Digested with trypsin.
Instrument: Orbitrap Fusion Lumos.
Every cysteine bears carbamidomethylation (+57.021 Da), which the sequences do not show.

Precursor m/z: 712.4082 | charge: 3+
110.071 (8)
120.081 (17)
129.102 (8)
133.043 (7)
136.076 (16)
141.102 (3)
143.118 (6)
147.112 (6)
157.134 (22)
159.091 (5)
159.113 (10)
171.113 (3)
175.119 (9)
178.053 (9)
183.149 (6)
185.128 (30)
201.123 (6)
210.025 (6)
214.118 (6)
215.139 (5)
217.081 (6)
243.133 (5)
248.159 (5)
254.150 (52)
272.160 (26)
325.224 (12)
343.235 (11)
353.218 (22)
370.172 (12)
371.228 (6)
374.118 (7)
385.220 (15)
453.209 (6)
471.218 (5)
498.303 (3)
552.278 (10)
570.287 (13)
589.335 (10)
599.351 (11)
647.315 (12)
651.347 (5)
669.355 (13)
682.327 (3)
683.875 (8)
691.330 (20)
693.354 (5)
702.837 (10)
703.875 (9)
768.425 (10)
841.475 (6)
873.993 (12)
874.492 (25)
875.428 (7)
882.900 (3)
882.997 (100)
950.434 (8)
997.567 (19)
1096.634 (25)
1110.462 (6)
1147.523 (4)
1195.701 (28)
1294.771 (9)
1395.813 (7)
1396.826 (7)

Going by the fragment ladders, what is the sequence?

The precursor ion (m/z 712.4082, charge 3+) has a neutral mass of 2134.203 Da.

The y-ion series, read from the C-terminus, with a start of 19.018 (water plus a proton):
y1 147.112: +128.094 = K
y2 248.159: +101.047 = T
y3 385.220: +137.061 = H
y4 498.303: +113.083 = L/I
y5 599.351: +101.048 = T
y7 841.475: +242.124 = a gap that may be E + L/I, or K + N (this step gives no order)
y? 997.567: +156.092 = a gap that may be R, or G + V (this step gives no order)
y? 1096.634: +99.067 = V
y? 1195.701: +99.067 = V
y? 1294.771: +99.070 = V
y? 1395.813: +101.042 = T
Subtract the last y ion from the whole peptide (MH+): 739.40 = an unread stretch

b series, read from the N-terminus, beginning at a proton (1.007):
b2 185.128: +184.121 = a gap that may be A + L/I (this step gives no order)
b3 272.160: +87.032 = S
b4 371.228: +99.068 = V

The complement of y 1395.813 lies 369.18 from b 371.228: an unread stretch

These steps get as far as [gap 184.121]SV[gap 369.18]TVVV[gap 156.092][gap 242.124]TLHTK, leaving the gaps open. Read L as L or I.

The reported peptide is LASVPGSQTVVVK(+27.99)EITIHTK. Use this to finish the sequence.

LA weighs 184.121, for the gap of 184.121.
PGSQ weighs 369.165, for the gap of 369.18.
K(+27.99) weighs 156.090, for the gap of 156.092.
EI weighs 242.127, for the gap of 242.124.
Whole peptide: calculated 2134.200 Da, measured 2134.203.

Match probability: 90%
Peak identities: 147.112 y1, 248.159 y2, 385.220 y3, 498.303 y4, 599.351 y5, 841.475 y7, 997.567 y8, 1096.634 y9, 1195.701 y10, 1294.771 y11, 1395.813 y12, 882.997 y16++, 185.128 b2, 272.160 b3, 371.228 b4, 129.102 y1-H2O, 873.993 y16-H2O++, 254.150 b3-H2O, 353.218 b4-H2O, 703.875 b14-NH3++, 157.134 a2, 343.235 a4, 201.123 TV internal, 215.139 IT internal, 243.133 EI internal, 370.172 PGSQ internal, 471.218 PGSQT internal, 570.287 PGSQTV internal, 110.071 H immonium, 874.492 y16-H2O++ iso1, 1396.826 y12 iso1